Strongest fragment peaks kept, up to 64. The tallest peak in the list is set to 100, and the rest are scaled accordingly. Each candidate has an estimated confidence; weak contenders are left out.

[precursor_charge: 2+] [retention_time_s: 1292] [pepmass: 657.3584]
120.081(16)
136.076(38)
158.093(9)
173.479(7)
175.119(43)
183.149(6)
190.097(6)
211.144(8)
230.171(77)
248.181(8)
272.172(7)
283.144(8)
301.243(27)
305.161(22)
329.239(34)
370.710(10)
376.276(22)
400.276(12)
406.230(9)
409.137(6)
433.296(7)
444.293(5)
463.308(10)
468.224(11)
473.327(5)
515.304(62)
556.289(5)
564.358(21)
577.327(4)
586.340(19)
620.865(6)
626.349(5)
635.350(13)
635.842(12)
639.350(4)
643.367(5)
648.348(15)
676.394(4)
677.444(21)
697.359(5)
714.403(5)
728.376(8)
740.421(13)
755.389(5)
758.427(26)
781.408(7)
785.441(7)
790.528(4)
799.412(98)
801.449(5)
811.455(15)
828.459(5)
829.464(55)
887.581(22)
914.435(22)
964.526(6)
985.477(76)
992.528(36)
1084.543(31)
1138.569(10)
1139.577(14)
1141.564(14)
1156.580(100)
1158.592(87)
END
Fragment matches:
y1 +R	175.119
y4 +AYF	556.289
y6 +AT	728.376
y7 +A	799.412
y8 +D	914.435
y9 +A	985.477
b1 +[+229.1629]-V	329.239
b2 +A	400.276
b3 +D	515.304
b4 +A	586.340
b6 +AT	758.427
b7 +A	829.464
b8 +Y	992.528
y1-NH3	158.093
y2-NH3	305.161
y3-NH3	468.224
y7-H2O	781.408
b6-H2O	740.421
b7-H2O	811.455
a1	301.243
precursor-H2O++	648.348
imm. F	120.081
imm. Y	136.076
cleaved tag	230.171
Candidate: [+229.1629]-VADAATAYFR
Reliability: 99%
Other contenders: none
Mods: a TMT 6/10/11-plex tag on the N-terminus
Molecular formula: C57[13C]4H93N14[15N]O17
Monoisotopic mass: 1312.6978 Da
Protein match: Acid phosphatase (CHLRE_16g686500v5, A0A2K3CUN8)
Position in protein: 134-143
Species: Chlamydomonas reinhardtii
Residues the ladder does not order: A5-T6

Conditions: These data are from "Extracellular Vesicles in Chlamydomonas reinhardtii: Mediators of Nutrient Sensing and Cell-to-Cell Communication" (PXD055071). Sample: Chlamydomonas reinhardtii. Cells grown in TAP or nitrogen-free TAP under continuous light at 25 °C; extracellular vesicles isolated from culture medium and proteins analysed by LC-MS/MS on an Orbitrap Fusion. The digesting enzyme was trypsin. Which instrument and fragmentation? Orbitrap Fusion and HCD.